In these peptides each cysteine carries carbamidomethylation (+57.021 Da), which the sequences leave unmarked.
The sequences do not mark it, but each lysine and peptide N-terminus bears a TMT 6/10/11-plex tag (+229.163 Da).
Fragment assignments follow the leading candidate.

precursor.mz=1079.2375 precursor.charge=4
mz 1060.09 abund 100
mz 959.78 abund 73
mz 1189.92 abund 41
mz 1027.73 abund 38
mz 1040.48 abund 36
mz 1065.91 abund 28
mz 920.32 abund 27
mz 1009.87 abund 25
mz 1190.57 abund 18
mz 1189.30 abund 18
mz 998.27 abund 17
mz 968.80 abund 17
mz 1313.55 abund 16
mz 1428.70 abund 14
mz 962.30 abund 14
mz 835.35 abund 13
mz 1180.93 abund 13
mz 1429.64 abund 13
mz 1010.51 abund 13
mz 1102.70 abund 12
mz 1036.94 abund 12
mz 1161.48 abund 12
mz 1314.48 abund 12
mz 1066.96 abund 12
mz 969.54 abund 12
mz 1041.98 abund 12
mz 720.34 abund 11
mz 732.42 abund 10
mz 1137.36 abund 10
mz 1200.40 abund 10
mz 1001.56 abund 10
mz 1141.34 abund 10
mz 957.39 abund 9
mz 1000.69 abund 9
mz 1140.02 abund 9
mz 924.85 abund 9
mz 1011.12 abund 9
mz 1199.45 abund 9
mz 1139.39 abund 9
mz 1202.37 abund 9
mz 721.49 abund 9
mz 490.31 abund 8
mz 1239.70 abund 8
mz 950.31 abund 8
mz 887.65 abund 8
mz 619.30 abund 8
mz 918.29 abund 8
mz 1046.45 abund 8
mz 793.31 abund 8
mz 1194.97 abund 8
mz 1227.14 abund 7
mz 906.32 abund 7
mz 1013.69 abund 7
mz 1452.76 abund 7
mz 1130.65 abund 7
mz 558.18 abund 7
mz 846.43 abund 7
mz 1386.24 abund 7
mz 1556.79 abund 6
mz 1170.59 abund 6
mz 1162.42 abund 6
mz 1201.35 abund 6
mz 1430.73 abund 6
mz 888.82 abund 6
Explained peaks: 490.31 = y2, 619.30 = y3, 720.34 = y4, 906.32 = y6, 1102.70 = y8, 1239.70 = y9, 846.43 = y13²⁺, 959.78 = y15²⁺, 1009.87 = y16²⁺, 793.31 = y19³⁺, 558.18 = b3, 998.27 = b6, 1200.40 = b8, 1313.55 = b9, 1428.70 = b10, 1556.79 = b11, 835.35 = y5 or b5, 1139.39 = y18²⁺ or b17-H2O²⁺, 1189.92 = y19²⁺ or b18-H2O²⁺, 1201.35 = b8+i, 1314.48 = b9+i, 1429.64 = b10+i
What it could be:
* QISYNYSDLDQS[Phospho]NVTEETPEGEEHHPVADTENK, probability 80%
* QISYNYSDLDQSNVTEET[Phospho]PEGEEHHPVADTENK, probability 10%
* QISYNYSDLDQSNVT[Phospho]EETPEGEEHHPVADTENK, probability 10%
Protein: SERPINE1 mRNA-binding protein 1 (SERBP1, Q8NC51)
Residues: 241-273
Taxon: Homo sapiens
Neutral mass: 4312.921 Da

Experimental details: The origin of the sample is Homo sapiens. The sample: strain: HEK293T; material: cells; extract: phosphopeptide enrichment (Fe-NTA); fraction: 4. Digestion of the proteins employed trypsin. MS instrument: Orbitrap Fusion Lumos | fragmentation: CID. Expect fragment mass errors of up to 0.5 m/z.